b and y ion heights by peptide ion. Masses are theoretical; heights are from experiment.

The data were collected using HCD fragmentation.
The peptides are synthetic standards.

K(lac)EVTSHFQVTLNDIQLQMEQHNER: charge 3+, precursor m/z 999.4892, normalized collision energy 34
(175.119 : 817) y1
(304.162 : 182) y2
(330.166 : 529) b2
(418.204 : 393) y3
(429.234 : 332) b3
(515.254 : 404) b8 2+
(555.263 : 359) y4
(615.312 : 258) b10 2+
(671.854 : 191) b11 2+
(683.322 : 431) y5
(754.373 : 302) b6
(812.365 : 649) y6
(943.405 : 832) y7
(1029.500 : 663) b8
(1071.464 : 989) y8
(1128.568 : 627) b9
(1184.548 : 873) y9
(1312.606 : 1000) y10
(1571.770 : 365) b13

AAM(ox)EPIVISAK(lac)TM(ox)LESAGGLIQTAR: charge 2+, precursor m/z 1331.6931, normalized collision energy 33
(175.119 : 575) y1
(246.156 : 272) y2
(290.117 : 617) b3
(347.204 : 210) y3
(419.159 : 732) b4
(475.262 : 615) y4
(516.212 : 263) b5
(588.346 : 436) y5
(629.296 : 522) b6
(701.430 : 164) y6
(728.365 : 669) b7
(758.452 : 238) y7
(815.473 : 698) y8
(841.449 : 294) b8
(886.510 : 514) y9
(973.543 : 1000) y10
(1102.585 : 442) y11
(1215.669 : 372) y12
(1362.705 : 182) y13
(1463.752 : 200) y14
(1734.906 : 191) y16
(1821.938 : 320) y17

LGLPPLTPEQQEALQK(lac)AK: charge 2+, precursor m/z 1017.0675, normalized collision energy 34
(147.113 : 70) y1
(171.113 : 28) b2
(218.150 : 61) y2
(284.197 : 48) b3
(381.250 : 65) b4
(418.266 : 146) y3
(478.302 : 47) b5
(546.325 : 79) y4
(591.386 : 36) b6
(659.409 : 90) y5
(671.354 : 69) y11 2+
(692.434 : 116) b7
(721.878 : 26) y12 2+
(730.446 : 101) y6
(826.946 : 86) y14 2+
(859.488 : 70) y7
(875.473 : 1000) y15 2+
(987.547 : 35) y8
(1115.605 : 50) y9
(1174.647 : 32) b11
(1244.648 : 32) y10
(1341.701 : 671) y11
(1442.749 : 184) y12
(1555.833 : 38) y13
(1652.885 : 187) y14
(1749.938 : 45) y15

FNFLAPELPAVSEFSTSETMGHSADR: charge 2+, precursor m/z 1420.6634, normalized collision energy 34
(175.119 : 198) y1
(262.119 : 1000) b2
(409.187 : 527) b3
(448.215 : 96) y4
(522.271 : 59) b4
(585.274 : 64) y5
(593.308 : 51) b5
(642.295 : 128) y6
(773.336 : 82) y7
(874.384 : 96) y8
(954.923 : 57) y18 2+
(1003.426 : 43) y9
(1090.458 : 126) y10
(1124.513 : 42) y21 2+
(1191.506 : 61) y11
(1278.538 : 101) y12
(1425.606 : 134) y13
(1554.649 : 44) y14
(1641.681 : 302) y15
(1740.749 : 47) y16
(1908.839 : 400) y18

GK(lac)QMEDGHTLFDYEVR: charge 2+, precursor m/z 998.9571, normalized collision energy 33
(175.119 : 426) y1
(258.145 : 808) b2
(274.187 : 628) y2
(386.203 : 621) b3
(403.230 : 82) y3
(517.244 : 87) b4
(566.293 : 1000) y4
(590.293 : 57) y9 2+
(681.320 : 351) y5
(740.839 : 45) y12 2+
(797.846 : 62) b13 2+
(806.359 : 70) y13 2+
(828.389 : 456) y6
(862.367 : 171) b14 2+
(870.388 : 105) y14 2+
(941.473 : 438) y7
(955.394 : 134) b8
(1042.520 : 754) y8
(1056.442 : 138) b9
(1179.579 : 337) y9
(1236.601 : 665) y10
(1316.594 : 89) b11
(1351.628 : 452) y11
(1431.621 : 137) b12
(1480.670 : 401) y12
(1594.684 : 68) b13
(1611.711 : 264) y13
(1723.727 : 128) b14
(1739.769 : 93) y14

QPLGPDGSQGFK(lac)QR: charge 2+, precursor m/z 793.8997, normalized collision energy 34
(175.119 : 333) y1
(226.119 : 68) b2
(303.178 : 230) y2
(339.203 : 179) b3
(503.294 : 289) y3
(596.291 : 278) y10 2+
(624.802 : 172) y11 2+
(650.362 : 168) y4
(707.383 : 639) y5
(729.870 : 75) y13 2+
(752.357 : 24) b8
(835.442 : 323) y6
(922.474 : 307) y7
(979.496 : 1000) y8
(1094.522 : 313) y9
(1191.575 : 544) y10
(1248.597 : 667) y11
(1361.681 : 575) y12

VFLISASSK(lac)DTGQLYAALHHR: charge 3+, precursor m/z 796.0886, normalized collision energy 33
(175.119 : 965) y1
(247.144 : 1000) b2
(312.178 : 357) y2
(360.228 : 449) b3
(449.237 : 275) y3
(562.321 : 365) y4
(633.358 : 299) y5
(704.395 : 375) y6
(867.458 : 330) y7

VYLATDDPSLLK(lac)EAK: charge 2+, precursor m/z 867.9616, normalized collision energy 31
(147.113 : 77) y1
(218.150 : 94) y2
(263.139 : 1000) b2
(347.193 : 90) y3
(376.223 : 356) b3
(447.260 : 68) b4
(479.284 : 62) y8 2+
(536.798 : 11) y9 2+
(547.309 : 195) y4
(548.308 : 61) b5
(594.311 : 6) y10 2+
(644.835 : 16) y11 2+
(660.393 : 110) y5
(663.335 : 10) b6
(736.896 : 4) y13 2+
(759.390 : 1) b13 2+
(773.477 : 39) y6
(778.362 : 10) b7
(860.509 : 50) y7
(957.562 : 520) y8
(962.447 : 13) b9
(1072.589 : 151) y9
(1075.531 : 6) b10
(1187.615 : 136) y10
(1188.615 : 80) b11
(1288.663 : 253) y11
(1359.700 : 240) y12
(1388.731 : 1) b12
(1472.784 : 94) y13
(1588.810 : 1) b14
(1635.848 : 1) y14

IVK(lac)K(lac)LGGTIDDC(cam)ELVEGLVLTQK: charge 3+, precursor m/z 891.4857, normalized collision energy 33
(147.113 : 979) y1
(213.160 : 312) b2
(275.171 : 240) y2
(376.219 : 938) y3
(413.276 : 422) b3
(471.287 : 145) b8 2+
(489.303 : 476) y4
(588.372 : 425) y5
(613.392 : 609) b4
(701.456 : 131) y6
(726.476 : 625) b5
(758.477 : 863) y7
(887.520 : 1000) y8
(941.567 : 273) b8
(986.588 : 501) y9